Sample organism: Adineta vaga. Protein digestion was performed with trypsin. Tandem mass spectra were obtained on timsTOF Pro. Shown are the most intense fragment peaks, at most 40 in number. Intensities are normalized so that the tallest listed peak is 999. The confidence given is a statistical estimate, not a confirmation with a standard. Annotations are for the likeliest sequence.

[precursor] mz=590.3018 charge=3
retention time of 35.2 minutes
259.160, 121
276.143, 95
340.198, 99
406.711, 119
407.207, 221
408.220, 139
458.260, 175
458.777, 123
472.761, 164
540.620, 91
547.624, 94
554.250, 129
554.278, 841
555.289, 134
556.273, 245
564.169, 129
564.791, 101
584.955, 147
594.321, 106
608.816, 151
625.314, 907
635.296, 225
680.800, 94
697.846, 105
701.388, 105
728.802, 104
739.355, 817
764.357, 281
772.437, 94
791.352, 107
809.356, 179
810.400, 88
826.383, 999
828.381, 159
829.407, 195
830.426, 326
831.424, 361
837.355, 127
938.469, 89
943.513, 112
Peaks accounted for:
mz,ion
625.31,y5+
739.36,y6+
826.38,y7+
764.36,y13++
701.39,b6+
830.43,b7+
943.51,b8+
809.36,y7-NH3+
697.85,y12-H2O++
406.71,b7-H2O++
407.21,b7-NH3++
Candidates, best first:
  LKDKTDEISNAFMT[+27.9949]K 0.35